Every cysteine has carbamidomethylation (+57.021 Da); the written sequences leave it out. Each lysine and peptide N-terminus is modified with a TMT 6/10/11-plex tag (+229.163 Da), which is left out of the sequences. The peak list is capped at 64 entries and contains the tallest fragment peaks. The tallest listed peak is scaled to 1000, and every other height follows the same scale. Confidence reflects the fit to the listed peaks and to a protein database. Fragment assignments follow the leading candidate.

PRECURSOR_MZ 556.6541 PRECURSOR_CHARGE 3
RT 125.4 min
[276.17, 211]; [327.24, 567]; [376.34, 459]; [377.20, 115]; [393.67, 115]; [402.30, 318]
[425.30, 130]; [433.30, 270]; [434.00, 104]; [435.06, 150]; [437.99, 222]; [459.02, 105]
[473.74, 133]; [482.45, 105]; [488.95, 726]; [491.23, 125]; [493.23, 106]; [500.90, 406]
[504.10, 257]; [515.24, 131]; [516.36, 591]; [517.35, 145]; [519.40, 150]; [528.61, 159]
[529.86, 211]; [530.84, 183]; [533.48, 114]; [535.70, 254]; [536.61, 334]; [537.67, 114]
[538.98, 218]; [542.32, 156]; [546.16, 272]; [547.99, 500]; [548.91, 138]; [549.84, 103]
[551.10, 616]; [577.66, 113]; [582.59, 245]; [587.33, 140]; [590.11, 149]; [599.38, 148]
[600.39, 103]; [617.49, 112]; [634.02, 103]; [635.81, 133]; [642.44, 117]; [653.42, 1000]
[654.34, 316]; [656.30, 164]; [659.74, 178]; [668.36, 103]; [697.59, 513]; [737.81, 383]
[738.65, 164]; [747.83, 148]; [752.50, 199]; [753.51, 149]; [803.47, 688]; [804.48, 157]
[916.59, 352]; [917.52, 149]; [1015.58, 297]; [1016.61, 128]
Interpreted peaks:
402.30	y3
516.36	y4
653.42	y5
327.24	y5(2+)
752.50	y6
433.30	y7(2+)
587.33	b3
803.47	b5
916.59	b6
459.02	b6(2+)
1015.58	b7
634.02	b9(2+)
517.35	y4 iso1
654.34	y5 iso1
804.48	b5 iso1
917.52	b6 iso1
1016.61	b7 iso1
Top candidate: MIISELVHNNLR [near certain, 99%]
Calculated mass: 1666.9392 Da
Precursor error: +0.8 ppm
Matched intensity: 36%
Backbone bonds with an ion: 6 of 11
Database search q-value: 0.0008

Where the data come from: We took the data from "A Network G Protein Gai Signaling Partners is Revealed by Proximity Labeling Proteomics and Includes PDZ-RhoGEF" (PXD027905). Taxonomy: Homo sapiens. Enzymatic digestion was performed using trypsin. Instrument = Orbitrap Fusion; fragmentation = CID. Fragment masses are of low resolution, good to about 0.5 m/z.